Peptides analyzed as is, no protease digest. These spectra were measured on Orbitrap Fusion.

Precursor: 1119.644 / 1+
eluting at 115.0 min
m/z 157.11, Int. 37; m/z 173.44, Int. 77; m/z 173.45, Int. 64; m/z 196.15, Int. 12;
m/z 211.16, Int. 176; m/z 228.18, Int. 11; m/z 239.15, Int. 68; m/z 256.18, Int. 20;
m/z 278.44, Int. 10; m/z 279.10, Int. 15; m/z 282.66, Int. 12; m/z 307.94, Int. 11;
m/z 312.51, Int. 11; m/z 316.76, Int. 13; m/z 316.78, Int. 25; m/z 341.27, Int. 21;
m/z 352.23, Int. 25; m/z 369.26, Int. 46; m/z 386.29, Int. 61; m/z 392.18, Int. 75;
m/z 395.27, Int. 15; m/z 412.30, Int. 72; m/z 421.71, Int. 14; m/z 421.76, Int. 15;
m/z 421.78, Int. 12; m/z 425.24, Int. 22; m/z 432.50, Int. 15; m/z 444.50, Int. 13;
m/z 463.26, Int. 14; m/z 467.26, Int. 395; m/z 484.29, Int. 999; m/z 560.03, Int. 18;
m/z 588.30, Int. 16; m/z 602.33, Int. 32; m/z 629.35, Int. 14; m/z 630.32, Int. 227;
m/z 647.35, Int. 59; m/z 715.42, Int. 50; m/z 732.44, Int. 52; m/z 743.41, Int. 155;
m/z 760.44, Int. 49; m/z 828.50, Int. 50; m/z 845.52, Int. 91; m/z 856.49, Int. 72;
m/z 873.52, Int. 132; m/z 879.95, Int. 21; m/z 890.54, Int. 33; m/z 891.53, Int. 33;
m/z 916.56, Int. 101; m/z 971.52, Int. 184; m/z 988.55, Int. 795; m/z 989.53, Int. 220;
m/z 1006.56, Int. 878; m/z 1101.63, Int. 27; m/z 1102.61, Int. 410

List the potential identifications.
RVIDYILDL - 0.99

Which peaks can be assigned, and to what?
256.18 b2 +RV, 369.26 b3 +I, 484.29 b4 +D, 647.35 b5 +Y, 760.44 b6 +I, 873.52 b7 +L, 988.55 b8 +D, 467.26 b4-NH3, 630.32 b5-NH3, 743.41 b6-NH3, 856.49 b7-NH3, 971.52 b8-NH3, 228.18 a2, 341.27 a3, 732.44 a6, 845.52 a7, 1101.63 parent-H2O, 1102.61 parent-NH3, 279.10 int DY, 392.18 int IDY